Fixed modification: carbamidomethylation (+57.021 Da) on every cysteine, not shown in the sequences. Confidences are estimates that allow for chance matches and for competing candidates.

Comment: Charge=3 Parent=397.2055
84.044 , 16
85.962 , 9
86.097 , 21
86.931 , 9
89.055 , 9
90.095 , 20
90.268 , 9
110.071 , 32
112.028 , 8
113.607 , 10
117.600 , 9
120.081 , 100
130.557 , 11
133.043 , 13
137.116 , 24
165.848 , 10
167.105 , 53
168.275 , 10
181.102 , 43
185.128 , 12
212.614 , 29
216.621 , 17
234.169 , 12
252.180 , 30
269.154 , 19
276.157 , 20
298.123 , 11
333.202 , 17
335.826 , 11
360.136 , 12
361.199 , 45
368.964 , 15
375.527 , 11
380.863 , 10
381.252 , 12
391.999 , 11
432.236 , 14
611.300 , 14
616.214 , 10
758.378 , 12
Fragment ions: {"120.081": "immonium F", "361.199": "b3", "181.102": "b3^2", "110.071": "immonium H", "252.180": "y2", "137.116": "y1-H2O", "216.621": "b4^2", "333.202": "a3", "84.044": "immonium Q-NH3", "432.236": "b4", "133.043": "immonium C(cam)", "234.169": "y2-H2O", "758.378": "y6", "360.136": "int. AQC"}
Peptide: R[Label:13C(6)15N(4)]GHAFAQCPK[Label:13C(6)15N(2)] - tentative, 45%

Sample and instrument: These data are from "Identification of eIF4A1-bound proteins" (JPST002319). The biological material was derived from Homo sapiens. Sample conditions: strain: HEK293; material: cells; extract: streptavidin pulldown; silac mix: light naive cells vs heavy SBP-tagged eIF4A1-expressing cells. The digesting enzyme was trypsin. These spectra were measured on Q Exactive.